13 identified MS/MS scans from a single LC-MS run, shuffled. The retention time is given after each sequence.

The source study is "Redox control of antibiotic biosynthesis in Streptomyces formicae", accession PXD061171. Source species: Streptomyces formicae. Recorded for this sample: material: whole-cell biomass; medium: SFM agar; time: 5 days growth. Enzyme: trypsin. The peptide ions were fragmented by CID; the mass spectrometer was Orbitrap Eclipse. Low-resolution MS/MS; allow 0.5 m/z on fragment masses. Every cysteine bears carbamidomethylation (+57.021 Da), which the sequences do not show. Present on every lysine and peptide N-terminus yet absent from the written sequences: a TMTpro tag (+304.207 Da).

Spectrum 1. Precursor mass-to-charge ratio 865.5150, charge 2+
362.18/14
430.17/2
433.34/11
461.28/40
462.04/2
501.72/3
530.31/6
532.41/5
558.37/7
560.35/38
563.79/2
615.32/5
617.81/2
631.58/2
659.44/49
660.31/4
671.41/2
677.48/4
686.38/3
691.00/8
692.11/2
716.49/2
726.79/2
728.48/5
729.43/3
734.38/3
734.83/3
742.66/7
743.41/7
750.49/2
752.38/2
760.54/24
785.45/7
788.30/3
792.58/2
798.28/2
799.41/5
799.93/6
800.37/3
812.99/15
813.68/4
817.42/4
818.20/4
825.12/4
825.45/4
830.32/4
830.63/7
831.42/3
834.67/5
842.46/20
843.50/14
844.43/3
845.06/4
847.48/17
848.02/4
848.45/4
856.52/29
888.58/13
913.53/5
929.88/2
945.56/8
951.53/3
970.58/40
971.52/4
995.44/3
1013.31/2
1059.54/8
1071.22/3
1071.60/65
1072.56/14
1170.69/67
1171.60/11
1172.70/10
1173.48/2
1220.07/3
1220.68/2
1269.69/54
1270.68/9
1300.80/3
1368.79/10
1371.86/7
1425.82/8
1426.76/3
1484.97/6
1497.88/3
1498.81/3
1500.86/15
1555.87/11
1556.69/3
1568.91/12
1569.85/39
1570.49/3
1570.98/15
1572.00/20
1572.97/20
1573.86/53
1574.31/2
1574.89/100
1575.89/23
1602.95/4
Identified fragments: y4 = 430.17, y6 +GA = 558.37, y7 +I = 671.41, y8 +G = 728.48, y9 +G = 785.45, y10 +G = 842.46, y11 +A = 913.53, y12 +G = 970.58, y13 +T = 1071.60, y14 +V = 1170.69, y15 +V = 1269.69, y16 +V = 1368.79, b1 +G = 362.18, b2 +V = 461.28, b3 +V = 560.35, b4 +V = 659.44, b5 +T = 760.54, b6 +G = 817.42, b7 +A = 888.58, b8 +G = 945.56, b10 +GG = 1059.54, b11 +I = 1172.70, b13 +GA = 1300.80, b14 +A = 1371.86, b15 +L = 1484.97, b16 +A = 1555.87, y10-NH3 = 825.45, b6-H2O = 799.41, a2 = 433.34, a3 = 532.41, p-H2O 2+ = 856.52, b4 M+1 = 660.31, y10 M+1 = 843.50, y12 M+1 = 971.52, y13 M+1 = 1072.56, y14 M+1 = 1171.60, y15 M+1 = 1270.68, b16 M+1 = 1556.69
Rank 1: GVVVTGAGGGIGAALAR (near certain, 99%)
tR = 72.5 min

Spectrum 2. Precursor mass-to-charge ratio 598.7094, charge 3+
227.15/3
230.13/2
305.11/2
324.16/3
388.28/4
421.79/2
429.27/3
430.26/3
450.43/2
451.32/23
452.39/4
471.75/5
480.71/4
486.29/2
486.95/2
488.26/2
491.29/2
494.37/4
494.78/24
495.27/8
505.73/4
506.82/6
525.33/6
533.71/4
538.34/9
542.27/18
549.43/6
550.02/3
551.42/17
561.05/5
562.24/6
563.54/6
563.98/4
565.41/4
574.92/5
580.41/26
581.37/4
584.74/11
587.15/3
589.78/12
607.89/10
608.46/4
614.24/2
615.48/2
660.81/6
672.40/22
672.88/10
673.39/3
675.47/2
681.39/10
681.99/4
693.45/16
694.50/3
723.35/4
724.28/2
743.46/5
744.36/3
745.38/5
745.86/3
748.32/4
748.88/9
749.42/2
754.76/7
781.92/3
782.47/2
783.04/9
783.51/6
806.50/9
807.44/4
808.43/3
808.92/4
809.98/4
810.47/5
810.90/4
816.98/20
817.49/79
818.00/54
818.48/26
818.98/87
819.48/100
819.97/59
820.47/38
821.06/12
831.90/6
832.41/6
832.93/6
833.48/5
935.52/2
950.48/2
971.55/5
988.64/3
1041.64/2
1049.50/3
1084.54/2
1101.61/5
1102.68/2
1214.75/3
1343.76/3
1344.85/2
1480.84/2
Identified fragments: y1 +K = 451.32, y2 +E = 580.41, y3 +L = 693.45, y4 +I = 806.50, y5 +E = 935.52, b1 +W = 491.29, b4 2+ +RIV = 430.26, b5 +E = 988.64, b5 2+ = 494.78, b6 +I = 1101.61, b6 2+ = 551.42, b7 +L = 1214.75, b7 2+ = 607.89, b8 +E = 1343.76, b8 2+ = 672.40, b3-NH3 = 743.46, b6-H2O 2+ = 542.27, y1 M+1 = 452.39, y2 M+1 = 581.37, y3 M+1 = 694.50, b3-NH3 M+1 = 744.36, y4 M+1 = 807.44, b6 M+1 = 1102.68, b8 M+1 = 1344.85
Rank 1: WRIVEILEK (near certain, 99%)
tR = 89.5 min

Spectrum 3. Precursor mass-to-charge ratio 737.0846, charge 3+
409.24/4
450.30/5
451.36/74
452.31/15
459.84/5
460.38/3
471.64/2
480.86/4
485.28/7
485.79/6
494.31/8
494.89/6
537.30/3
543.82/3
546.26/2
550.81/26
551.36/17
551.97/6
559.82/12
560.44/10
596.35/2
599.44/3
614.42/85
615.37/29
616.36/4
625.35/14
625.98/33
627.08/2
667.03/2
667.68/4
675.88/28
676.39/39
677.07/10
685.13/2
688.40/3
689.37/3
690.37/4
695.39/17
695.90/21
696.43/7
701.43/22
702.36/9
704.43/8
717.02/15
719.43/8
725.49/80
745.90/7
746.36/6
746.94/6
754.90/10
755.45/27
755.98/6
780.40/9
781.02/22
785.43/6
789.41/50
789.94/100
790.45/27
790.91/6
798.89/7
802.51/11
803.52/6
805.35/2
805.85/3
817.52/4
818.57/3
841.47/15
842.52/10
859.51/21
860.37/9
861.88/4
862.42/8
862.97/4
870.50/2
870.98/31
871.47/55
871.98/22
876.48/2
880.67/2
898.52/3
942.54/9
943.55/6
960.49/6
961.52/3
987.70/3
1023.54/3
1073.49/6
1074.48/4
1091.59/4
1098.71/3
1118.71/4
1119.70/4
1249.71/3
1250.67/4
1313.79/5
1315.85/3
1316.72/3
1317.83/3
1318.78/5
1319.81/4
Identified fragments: y1 +K = 451.36, y2 +Y = 614.42, y3 +S = 701.43, y4 +T = 802.51, y5 +G = 859.51, y6 +T = 960.49, y7 +M = 1091.59, b9 = 1118.71, b9 2+ = 559.82, b10 +M = 1249.71, b10 2+ = 625.35, b11 2+ +T = 675.88, b13 2+ +GT = 754.90, y5-H2O = 841.47, y6-H2O = 942.54, b9-H2O 2+ = 550.81, b12-H2O 2+ = 695.39, b15-H2O 2+ = 870.98, b5 or b12 2+ = 704.43, y12 2+ or b14-H2O 2+ = 789.41, y1 M+1 = 452.31, y3 M+1 = 702.36, y4 M+1 = 803.52, y5-H2O M+1 = 842.52, y5 M+1 = 860.37, y6 M+1 = 961.52
Rank 1: SLAGAITSLMTGTSYK (near certain, 99%)
tR = 102.6 min

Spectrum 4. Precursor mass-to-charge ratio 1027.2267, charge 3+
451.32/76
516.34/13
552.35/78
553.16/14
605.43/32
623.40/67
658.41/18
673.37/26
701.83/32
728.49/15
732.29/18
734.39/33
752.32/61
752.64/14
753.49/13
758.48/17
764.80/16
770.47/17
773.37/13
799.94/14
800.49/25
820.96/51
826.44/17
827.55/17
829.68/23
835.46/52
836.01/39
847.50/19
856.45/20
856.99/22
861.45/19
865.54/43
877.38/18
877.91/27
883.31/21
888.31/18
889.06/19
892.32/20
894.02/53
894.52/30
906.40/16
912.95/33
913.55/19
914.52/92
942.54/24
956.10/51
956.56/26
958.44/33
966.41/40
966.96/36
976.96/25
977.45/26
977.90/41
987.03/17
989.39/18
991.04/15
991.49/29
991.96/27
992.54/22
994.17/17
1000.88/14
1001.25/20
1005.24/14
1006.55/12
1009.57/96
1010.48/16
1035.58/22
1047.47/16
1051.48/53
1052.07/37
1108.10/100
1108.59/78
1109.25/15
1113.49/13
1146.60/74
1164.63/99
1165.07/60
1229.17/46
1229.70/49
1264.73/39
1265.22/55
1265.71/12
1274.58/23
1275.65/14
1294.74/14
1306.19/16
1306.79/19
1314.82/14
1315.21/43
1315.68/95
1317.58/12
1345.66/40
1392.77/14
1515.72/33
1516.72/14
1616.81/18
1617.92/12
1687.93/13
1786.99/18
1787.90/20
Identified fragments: y1 +K = 451.32, y2 +T = 552.35, y3 +A = 623.40, y4 +E = 752.32, y5 +L = 865.54, y7 +GL = 1035.58, y8 +E = 1164.63, y10 +VE = 1392.77, b5 = 861.45, b7 +AD = 1047.47, b8 +V = 1146.60, b9 +Q = 1274.58, b10 +A = 1345.66, b12 +GL = 1515.72, b12 2+ = 758.48, b13 +T = 1616.81, b14 +A = 1687.93, b15 +V = 1786.99, b15 2+ = 894.02, b16 2+ +E = 958.44, b18 2+ +EG = 1051.48, b19 2+ +L = 1108.10, b20 2+ +L = 1165.07, b21 2+ +E = 1229.17, b22 2+ +A = 1264.73, b23 2+ +T = 1315.21, y5-H2O = 847.50, b6-H2O = 914.52, b13-H2O 2+ = 799.94, b14-H2O 2+ = 835.46, b23-H2O 2+ = 1306.19, b4 or y11 2+ = 732.29, y2 M+1 = 553.16, b9 M+1 = 1275.65, b12 M+1 = 1516.72, b13 M+1 = 1617.92, b15 M+1 = 1787.90
Rank 1: DQALEADVQAGLTAVEEGLLEATK (near certain, 99%)
tR = 115.2 min

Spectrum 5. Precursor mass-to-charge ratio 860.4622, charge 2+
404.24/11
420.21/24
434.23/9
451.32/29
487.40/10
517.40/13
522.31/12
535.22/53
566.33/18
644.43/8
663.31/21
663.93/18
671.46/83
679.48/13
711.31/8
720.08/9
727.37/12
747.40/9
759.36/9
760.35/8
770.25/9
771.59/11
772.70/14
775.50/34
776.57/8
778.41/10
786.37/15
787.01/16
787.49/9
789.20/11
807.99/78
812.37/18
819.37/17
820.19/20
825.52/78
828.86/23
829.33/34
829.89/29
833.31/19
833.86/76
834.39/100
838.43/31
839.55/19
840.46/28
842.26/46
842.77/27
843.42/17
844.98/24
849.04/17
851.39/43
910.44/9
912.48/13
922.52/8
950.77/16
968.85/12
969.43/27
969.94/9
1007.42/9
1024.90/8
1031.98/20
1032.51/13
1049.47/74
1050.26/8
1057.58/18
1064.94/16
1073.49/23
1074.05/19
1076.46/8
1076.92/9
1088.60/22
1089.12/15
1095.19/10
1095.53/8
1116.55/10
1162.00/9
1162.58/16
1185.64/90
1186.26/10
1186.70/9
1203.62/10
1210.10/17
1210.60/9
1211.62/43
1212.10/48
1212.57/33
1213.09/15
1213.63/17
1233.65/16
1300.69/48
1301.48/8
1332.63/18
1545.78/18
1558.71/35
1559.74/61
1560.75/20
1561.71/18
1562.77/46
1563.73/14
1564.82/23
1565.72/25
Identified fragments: y4 = 487.40, y6 +LA = 671.46, y7 +D = 786.37, y10 +GLT = 1057.58, y12 +GA = 1185.64, y13 +D = 1300.69, b1 +D = 420.21, b2 +D = 535.22, b4 +GA = 663.31, b6 +GL = 833.31, b8 +TD = 1049.47, b9 +L = 1162.58, b10 +A = 1233.65, b11 +V = 1332.63, b13 +NV = 1545.78, p-H2O 2+ = 851.39
Rank 1: DDGAGLTDLAVNVR (near certain, 99%)
tR = 71.8 min

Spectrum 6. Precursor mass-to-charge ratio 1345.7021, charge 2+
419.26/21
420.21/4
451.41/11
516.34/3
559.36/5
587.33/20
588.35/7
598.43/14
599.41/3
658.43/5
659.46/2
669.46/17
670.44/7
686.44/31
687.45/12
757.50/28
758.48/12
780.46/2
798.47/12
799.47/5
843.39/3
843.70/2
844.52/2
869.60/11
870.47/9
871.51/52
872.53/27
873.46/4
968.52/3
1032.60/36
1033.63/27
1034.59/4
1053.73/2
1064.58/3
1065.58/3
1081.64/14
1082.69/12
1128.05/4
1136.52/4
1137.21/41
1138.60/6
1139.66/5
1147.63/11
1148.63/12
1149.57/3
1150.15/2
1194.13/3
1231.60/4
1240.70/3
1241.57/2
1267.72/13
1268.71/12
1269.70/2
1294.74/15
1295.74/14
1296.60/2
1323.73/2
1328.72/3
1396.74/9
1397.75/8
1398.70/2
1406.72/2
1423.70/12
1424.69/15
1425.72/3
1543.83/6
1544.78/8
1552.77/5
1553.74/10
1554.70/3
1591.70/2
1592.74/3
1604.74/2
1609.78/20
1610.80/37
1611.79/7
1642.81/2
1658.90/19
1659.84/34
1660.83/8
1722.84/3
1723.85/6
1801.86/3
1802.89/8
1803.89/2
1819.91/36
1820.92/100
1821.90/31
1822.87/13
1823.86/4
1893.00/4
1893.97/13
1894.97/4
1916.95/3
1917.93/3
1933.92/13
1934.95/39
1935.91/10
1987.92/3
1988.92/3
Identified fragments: y1 +K = 451.41, y2 +F = 598.43, y3 +A = 669.46, y4 +E = 798.47, y5 +A = 869.60, y6 +Y = 1032.60, y7 +D = 1147.63, y8 +F = 1294.74, y9 +E = 1423.70, y10 +E = 1552.77, y11 +G = 1609.78, y12 +L = 1722.84, y13 +P = 1819.91, y14 +N = 1933.92, y18 2+ = 1136.52, b1 +N = 419.26, b2 +P = 516.34, b3 +A = 587.33, b4 +V = 686.44, b5 +A = 757.50, b6 +N = 871.51, b7 +P = 968.52, b8 +L = 1081.64, b9 +G = 1138.60, b10 +E = 1267.72, b11 +E = 1396.74, b12 +F = 1543.83, b13 +D = 1658.90, b15 +YA = 1893.00, y4-H2O = 780.46, y9-NH3 = 1406.72, y11-H2O = 1591.70, y11-NH3 = 1592.74, y13-H2O = 1801.86, y13-NH3 = 1802.89, y14-NH3 = 1916.95, y15-NH3 = 1987.92, b8-NH3 = 1064.58, a3 = 559.36, a4 = 658.43, a8 = 1053.73, b1 M+1 = 420.21, b3 M+1 = 588.35, y2 M+1 = 599.41, y3 M+1 = 670.44, b4 M+1 = 687.45, b5 M+1 = 758.48, y4 M+1 = 799.47, b6 M+1 = 872.53, y6 M+1 = 1033.63, b8 M+1 = 1082.69, b9 M+1 = 1139.66, b10 M+1 = 1268.71, y8 M+1 = 1295.74, b11 M+1 = 1397.75, y14-NH3 M+1 = 1917.93, y15-NH3 M+1 = 1988.92
Rank 1: NPAVANPLGEEFDYAEAFK (near certain, 99%)
tR = 94.6 min

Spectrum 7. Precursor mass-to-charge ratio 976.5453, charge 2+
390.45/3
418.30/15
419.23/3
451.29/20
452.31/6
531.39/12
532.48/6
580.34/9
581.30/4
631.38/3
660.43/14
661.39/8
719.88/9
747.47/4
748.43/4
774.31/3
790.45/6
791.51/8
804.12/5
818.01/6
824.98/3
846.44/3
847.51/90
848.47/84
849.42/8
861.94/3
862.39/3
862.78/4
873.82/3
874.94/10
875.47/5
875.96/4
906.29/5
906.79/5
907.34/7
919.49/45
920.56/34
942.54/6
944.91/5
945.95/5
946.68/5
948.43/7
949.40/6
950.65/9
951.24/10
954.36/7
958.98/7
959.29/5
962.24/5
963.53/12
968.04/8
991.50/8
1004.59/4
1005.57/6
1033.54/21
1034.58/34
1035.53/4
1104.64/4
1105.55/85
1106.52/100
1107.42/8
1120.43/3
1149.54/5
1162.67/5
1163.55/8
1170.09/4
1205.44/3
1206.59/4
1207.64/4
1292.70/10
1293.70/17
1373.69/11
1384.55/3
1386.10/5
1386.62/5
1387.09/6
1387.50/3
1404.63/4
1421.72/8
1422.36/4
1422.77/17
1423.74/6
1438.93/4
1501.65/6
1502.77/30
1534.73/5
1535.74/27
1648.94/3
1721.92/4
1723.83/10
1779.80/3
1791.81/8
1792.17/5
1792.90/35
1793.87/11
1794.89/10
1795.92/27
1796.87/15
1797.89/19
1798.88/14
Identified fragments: y1 +K = 451.29, y2 +E = 580.34, y4 +PL = 790.45, y5 +G = 847.51, y7 +AD = 1033.54, y10 +SGD = 1292.70, y11 +E = 1421.72, y12 +I = 1534.73, b1 +L = 418.30, b2 +I = 531.39, b3 +E = 660.43, b4 +S = 747.47, b6 +GD = 919.49, b8 +AD = 1105.55, b9 +G = 1162.67, b12 +PLE = 1501.65, y11-NH3 = 1404.63, b1 M+1 = 419.23, y1 M+1 = 452.31, y2 M+1 = 581.30, b3 M+1 = 661.39, b6 M+1 = 920.56
Rank 1: LIESGDADGPLEK (near certain, 99%)
tR = 71.7 min

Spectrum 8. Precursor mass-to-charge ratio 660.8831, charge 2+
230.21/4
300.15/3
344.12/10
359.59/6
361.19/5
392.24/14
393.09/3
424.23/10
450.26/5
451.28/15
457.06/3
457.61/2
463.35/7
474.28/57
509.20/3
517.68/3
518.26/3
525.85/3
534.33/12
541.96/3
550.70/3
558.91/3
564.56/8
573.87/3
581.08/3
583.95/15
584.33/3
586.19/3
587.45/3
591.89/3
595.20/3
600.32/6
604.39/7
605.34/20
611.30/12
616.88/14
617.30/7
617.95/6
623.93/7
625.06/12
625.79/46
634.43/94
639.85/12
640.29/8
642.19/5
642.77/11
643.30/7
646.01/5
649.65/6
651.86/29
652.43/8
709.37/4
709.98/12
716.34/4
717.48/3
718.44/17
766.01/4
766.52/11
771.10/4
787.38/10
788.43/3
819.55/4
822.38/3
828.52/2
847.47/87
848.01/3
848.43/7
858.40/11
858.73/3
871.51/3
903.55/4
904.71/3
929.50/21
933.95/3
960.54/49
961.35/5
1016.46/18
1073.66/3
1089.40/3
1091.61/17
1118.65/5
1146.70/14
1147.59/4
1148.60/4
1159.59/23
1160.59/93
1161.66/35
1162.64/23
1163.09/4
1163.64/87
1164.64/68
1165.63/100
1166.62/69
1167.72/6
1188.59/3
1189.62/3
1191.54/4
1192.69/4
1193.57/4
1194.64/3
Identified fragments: y2 +WR = 361.19, y3 +L = 474.28, y5 +LE = 716.34, y6 +A = 787.38, y7 +A = 858.40, y8 +A = 929.50, b1 +S = 392.24, b2 +A = 463.35, b3 +A = 534.33, b4 +A = 605.34, b5 +L = 718.44, b6 +E = 847.47, b7 +L = 960.54, b8 +W = 1146.70, y2-NH3 = 344.12, a8 = 1118.65, p-H2O 2+ = 651.86, b1 M+1 = 393.09, y6 M+1 = 788.43, b7 M+1 = 961.35, b8 M+1 = 1147.59
Rank 1: SAAALELWR (near certain, 99%)
tR = 79.1 min

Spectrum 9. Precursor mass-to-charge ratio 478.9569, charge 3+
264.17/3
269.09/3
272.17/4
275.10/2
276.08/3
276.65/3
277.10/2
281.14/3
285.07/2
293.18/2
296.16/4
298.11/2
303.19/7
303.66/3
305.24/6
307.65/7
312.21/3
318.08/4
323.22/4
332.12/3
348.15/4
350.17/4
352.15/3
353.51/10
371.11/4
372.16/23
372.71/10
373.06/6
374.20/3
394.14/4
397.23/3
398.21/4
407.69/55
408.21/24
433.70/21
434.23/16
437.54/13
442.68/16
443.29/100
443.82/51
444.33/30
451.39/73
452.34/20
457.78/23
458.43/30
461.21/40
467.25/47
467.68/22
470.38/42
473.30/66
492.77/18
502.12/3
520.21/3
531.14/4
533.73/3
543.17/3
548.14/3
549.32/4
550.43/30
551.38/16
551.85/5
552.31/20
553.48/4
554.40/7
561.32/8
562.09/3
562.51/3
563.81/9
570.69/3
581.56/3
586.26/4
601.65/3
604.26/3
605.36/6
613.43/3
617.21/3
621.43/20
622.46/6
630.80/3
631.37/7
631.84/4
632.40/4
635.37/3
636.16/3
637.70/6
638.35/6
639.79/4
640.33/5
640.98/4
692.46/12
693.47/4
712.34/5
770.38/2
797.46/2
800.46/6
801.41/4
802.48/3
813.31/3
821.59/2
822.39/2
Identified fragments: y1 +K = 451.39, y2 +V = 550.43, y3 +A = 621.43, y4 +A = 692.46, y5 +E = 821.59, b4 2+ = 372.16, b5 2+ +A = 407.69, b6 2+ +A = 443.29, b7 2+ +V = 492.77, y1-NH3 or b6-H2O 2+ = 434.23, p-H2O 3+ = 473.30, y1 M+1 = 452.34, y3 M+1 = 622.46, y4 M+1 = 693.47
Rank 1: THAEAAVK (near certain, 99%)
tR = 39.7 min

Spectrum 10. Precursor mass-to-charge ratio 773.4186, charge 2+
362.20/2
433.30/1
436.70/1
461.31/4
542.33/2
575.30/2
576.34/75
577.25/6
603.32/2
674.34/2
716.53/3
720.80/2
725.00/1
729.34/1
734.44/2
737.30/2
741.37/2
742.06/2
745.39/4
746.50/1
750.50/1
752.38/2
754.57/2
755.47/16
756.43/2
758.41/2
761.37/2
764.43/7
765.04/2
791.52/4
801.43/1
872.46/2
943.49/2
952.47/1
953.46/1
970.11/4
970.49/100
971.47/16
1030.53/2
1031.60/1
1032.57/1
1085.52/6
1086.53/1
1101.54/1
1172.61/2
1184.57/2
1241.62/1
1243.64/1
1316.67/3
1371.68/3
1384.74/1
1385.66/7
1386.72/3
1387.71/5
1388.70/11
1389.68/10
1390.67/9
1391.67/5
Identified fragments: y8 = 745.39, y10 +PQ = 970.49, y11 +D = 1085.52, y12 +V = 1184.57, b1 +G = 362.20, b2 +V = 461.31, b3 +D = 576.34, b7 = 943.49, b8 +S = 1030.53, b10 +AA = 1172.61, b11 +A = 1243.64, b12 +Q = 1371.68, p-H2O 2+ = 764.43, b3 M+1 = 577.25, y8 M+1 = 746.50, y10 M+1 = 971.47, b8 M+1 = 1031.60, y11 M+1 = 1086.53
Rank 1: GVDPQAASAAAQR (near certain, 99%)
tR = 43.4 min

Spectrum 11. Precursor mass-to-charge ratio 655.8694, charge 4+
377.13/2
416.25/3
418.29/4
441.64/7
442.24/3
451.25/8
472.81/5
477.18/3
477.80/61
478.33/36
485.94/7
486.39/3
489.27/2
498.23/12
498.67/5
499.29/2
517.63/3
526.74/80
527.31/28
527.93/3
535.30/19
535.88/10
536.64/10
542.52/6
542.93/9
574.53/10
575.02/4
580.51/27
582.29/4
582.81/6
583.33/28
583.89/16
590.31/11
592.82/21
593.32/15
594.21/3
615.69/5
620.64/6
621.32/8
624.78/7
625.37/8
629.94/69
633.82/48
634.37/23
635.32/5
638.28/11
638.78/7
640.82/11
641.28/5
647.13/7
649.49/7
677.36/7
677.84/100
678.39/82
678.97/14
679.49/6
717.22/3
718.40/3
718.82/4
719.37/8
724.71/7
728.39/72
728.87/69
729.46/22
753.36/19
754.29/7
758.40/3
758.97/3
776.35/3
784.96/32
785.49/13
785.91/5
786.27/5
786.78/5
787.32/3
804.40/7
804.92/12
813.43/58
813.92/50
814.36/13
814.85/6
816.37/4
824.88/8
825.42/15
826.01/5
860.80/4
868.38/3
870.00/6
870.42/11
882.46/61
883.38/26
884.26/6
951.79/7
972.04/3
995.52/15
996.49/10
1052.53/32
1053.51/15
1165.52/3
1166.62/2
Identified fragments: y5 2+ = 477.80, y6 2+ +D = 535.30, y7 2+ +D = 592.82, y9 2+ +GL = 678.39, y10 2+ +T = 728.39, y11 2+ +L = 784.96, y12 2+ +G = 813.43, y12 3+ = 542.93, y13 2+ +I = 870.42, y13 3+ = 580.51, b1 +I = 418.29, b3 +DG = 590.31, b4 +Y = 753.36, b6 +EI = 995.52, b7 +G = 1052.53, b8 +L = 1165.52, b9 2+ +T = 633.82, b5 or b14 2+ = 882.46, b4 M+1 = 754.29, b6 M+1 = 996.49, b7 M+1 = 1053.51
Rank 1: IDGYEIGLTGLDDPHIKR (near certain, 99%)
tR = 76.8 min

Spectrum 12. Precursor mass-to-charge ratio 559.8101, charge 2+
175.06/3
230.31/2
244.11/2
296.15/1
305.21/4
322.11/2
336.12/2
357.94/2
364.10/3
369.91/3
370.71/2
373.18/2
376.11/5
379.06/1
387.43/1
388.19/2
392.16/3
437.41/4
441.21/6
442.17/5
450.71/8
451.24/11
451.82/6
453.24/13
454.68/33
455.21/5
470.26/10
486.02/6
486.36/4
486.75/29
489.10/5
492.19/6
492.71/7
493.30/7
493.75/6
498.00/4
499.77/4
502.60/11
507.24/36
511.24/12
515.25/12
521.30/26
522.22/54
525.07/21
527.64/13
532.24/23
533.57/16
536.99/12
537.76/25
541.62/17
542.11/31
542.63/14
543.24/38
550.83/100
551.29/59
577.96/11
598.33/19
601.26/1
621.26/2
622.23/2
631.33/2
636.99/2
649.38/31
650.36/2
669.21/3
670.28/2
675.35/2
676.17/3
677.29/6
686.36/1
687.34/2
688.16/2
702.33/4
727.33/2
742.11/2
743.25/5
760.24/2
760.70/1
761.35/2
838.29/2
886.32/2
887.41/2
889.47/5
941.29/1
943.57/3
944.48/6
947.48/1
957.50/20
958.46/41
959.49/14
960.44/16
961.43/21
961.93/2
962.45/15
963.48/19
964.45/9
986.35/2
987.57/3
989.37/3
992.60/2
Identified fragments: y1 +R = 175.06, y4 +PPT = 470.26, y5 +Q = 598.33, b1 +S = 392.16, b2 +E = 521.30, b3 +Q = 649.38, b6 +PPT = 944.48, y4-NH3 = 453.24, a2 = 493.30, a3 = 621.26, p-H2O 2+ = 550.83, b3 M+1 = 650.36
Rank 1: SEQPPTR (very likely, 90%)
tR = 28.6 min

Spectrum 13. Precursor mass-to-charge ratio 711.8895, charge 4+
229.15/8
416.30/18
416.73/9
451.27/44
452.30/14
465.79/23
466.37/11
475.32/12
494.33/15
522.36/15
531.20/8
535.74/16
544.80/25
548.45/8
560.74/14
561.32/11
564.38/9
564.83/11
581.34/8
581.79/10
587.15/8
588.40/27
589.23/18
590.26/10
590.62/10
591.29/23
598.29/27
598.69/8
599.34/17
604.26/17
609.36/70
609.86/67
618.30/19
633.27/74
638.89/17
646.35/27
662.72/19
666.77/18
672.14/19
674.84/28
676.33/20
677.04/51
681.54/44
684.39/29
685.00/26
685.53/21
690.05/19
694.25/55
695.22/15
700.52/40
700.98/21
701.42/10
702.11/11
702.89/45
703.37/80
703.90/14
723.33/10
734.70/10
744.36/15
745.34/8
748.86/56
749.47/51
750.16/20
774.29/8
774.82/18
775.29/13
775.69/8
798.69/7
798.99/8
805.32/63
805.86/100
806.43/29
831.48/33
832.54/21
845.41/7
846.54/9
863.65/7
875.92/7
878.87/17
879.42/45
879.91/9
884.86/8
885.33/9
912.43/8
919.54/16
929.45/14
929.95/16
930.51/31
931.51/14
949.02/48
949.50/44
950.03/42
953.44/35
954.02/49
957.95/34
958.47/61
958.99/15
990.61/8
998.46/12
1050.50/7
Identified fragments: y12 2+ = 684.39, y13 2+ +E = 748.86, y14 2+ +I = 805.86, y15 2+ +F = 879.42, y16 2+ +T = 929.45, y17 2+ +G = 958.47, b2 +GL = 475.32, b3 +L = 588.40, b6 +ADG = 831.48, b7 +V = 930.51, b6 M+1 = 832.54, b7 M+1 = 931.51
Rank 1: GLLADGVGTFIECSPHPVLVFGVR (near certain, 98%)
tR = 102.2 min